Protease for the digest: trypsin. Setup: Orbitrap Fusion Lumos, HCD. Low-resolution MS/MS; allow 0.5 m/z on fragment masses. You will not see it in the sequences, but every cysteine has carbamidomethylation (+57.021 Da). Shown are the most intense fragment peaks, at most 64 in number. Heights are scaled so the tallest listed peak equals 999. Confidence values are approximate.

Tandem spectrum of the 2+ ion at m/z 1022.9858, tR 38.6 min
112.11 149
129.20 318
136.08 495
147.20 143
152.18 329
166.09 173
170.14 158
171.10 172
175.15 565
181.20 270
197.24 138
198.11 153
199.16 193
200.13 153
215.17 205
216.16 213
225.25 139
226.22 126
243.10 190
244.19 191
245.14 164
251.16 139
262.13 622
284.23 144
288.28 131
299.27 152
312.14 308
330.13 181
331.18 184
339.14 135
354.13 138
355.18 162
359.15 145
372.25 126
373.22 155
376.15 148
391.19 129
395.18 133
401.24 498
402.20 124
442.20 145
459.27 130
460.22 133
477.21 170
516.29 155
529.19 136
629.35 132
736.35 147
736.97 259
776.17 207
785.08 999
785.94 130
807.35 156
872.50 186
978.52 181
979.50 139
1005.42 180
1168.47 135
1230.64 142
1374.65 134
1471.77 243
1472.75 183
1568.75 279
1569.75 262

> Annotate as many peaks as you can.
175.15 -> y1, 288.28 -> y2, 401.24 -> y3, 516.29 -> y4, 629.35 -> y5, 872.50 -> y7, 1230.64 -> y10, 1374.65 -> y12, 1471.77 -> y13, 736.35 -> y13^2, 1568.75 -> y14, 785.08 -> y14^2, 262.13 -> b2, 376.15 -> b3, 477.21 -> b4, 244.19 -> b2-H2O, 359.15 -> b3-NH3, 459.27 -> b4-H2O, 460.22 -> b4-NH3, 402.20 -> y3 iso1, 1472.75 -> y13 iso1, 1569.75 -> y14 iso1

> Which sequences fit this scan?
NM[+15.9949]NTPPGSTQENEIDLLR (99%)